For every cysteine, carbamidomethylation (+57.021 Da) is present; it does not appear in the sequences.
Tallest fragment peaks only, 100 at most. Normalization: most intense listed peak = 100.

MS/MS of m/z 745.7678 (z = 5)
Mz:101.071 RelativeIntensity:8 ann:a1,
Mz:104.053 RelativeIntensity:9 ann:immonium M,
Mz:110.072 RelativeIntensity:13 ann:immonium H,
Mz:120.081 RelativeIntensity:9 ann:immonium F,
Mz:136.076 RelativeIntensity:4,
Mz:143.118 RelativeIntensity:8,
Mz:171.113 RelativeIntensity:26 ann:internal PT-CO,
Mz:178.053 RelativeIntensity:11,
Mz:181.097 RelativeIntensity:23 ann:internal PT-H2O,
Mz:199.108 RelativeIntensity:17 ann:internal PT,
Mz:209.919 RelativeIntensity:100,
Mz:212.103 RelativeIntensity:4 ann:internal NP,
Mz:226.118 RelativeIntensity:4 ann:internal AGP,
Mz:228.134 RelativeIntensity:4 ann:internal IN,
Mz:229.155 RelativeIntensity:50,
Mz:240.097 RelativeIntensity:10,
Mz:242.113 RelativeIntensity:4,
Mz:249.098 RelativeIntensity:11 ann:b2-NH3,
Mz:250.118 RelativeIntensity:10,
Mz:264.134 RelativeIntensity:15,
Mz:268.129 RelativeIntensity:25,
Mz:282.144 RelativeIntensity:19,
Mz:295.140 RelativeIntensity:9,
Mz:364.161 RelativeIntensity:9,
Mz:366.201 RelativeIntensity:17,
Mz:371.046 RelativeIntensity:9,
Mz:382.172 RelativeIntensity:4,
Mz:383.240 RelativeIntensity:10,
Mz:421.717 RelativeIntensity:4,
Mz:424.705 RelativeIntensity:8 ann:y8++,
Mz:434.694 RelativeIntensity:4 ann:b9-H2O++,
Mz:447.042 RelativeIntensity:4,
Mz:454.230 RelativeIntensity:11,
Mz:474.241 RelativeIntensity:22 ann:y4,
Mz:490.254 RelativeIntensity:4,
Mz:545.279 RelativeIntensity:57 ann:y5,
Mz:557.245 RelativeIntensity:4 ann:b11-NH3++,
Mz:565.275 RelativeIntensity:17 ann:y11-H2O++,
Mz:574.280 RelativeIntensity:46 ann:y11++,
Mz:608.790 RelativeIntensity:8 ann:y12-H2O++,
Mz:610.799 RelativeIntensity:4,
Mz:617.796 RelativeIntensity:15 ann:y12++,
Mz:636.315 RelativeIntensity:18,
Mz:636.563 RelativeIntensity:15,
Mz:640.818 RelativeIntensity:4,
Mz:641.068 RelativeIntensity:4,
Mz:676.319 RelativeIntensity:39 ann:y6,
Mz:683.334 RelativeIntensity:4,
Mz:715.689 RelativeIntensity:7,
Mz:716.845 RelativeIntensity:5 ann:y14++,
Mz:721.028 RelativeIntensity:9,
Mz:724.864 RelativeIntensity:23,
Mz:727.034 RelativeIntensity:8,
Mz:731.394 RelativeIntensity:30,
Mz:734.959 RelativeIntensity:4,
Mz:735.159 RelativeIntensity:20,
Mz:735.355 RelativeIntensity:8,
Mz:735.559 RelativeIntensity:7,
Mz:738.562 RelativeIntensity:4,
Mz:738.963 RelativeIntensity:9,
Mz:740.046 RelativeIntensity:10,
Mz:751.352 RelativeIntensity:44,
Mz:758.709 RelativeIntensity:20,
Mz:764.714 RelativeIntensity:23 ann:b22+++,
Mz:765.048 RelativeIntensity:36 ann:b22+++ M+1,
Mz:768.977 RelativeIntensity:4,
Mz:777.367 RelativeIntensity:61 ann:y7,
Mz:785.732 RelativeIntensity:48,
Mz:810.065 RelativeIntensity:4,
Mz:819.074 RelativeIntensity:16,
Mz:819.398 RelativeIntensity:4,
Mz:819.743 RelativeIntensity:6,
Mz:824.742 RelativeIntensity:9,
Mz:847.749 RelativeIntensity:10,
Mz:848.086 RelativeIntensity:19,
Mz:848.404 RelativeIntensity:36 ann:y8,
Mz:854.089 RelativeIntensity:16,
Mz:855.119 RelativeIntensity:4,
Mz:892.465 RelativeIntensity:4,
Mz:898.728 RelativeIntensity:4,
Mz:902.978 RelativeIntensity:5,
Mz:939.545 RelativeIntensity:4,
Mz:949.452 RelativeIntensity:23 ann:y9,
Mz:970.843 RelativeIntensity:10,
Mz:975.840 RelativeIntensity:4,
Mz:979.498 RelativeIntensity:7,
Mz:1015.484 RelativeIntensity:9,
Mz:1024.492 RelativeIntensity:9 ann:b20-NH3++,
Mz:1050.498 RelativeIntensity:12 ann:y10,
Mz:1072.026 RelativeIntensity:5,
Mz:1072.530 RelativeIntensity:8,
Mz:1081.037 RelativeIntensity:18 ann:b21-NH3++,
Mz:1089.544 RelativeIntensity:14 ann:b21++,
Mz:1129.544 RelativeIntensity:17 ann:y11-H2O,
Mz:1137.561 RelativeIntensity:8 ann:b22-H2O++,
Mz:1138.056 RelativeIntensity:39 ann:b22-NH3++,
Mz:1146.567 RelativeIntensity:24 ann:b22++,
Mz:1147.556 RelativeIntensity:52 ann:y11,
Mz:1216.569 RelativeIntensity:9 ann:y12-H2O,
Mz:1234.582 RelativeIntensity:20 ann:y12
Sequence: QHSNPGHAGPFPVVSVHNTTINPTSPTTATMANANR isolated at M+1 - probable
Intensity explained: 49%; Bonds covered: 11 of 35; Precursor neutral mass: 3723.803 Da (M+1 peak); Residues the ladder does not order: Q1-I21, P23-T24, N33-R36

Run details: The material is from Homo sapiens. The sample: strain: U2OS; material: cells; extract: SUMO-modified peptides enriched; method: Q Exactive HF, unfractionated; fraction: unfractionated. Enzyme used for proteolysis: trypsin. Peptide fragmentation: HCD.